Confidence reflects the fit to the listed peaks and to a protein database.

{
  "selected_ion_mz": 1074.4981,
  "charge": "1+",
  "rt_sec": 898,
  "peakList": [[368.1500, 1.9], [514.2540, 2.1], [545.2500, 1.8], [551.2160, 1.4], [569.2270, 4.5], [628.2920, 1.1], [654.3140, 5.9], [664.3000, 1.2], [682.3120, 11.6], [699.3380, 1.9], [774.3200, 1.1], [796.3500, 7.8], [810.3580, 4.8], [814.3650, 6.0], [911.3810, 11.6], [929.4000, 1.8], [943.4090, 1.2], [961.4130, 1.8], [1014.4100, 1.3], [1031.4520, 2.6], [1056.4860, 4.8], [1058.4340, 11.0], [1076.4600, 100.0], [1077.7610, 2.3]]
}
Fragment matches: {"b4": 514.2540, "b5 +N": 628.2920, "b6 +A": 699.3380, "b7 +D": 814.3650, "b8 +E": 943.4090, "b6-17": 682.3120, "b7-18": 796.3500, "parent-18": 1056.4860}
Interpretation: ERIDNADEL
ID confidence: near certain, 98%
Chemical formula: C43H71N13O19 | Monoisotopic mass: 1073.4989 Da | Precursor error: -7.5 ppm | Intensity explained: 19% | Bonds covered: 5 of 8 | Precursor neutral mass: 1073.491 Da | Residues whose order the peaks leave open: E1-D4

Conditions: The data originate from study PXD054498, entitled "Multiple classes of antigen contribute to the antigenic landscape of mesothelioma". Sample: Homo sapiens. Experimental condition: material: pleural effusion cells; clinical group: epithelioid malignant pleural mesothelioma; extract: HLA class I peptides (W6/32 immunoprecipitation). Data were acquired on peptides that had not been treated with a protease. MS/MS acquired on Bruker Daltonics timsTOF series.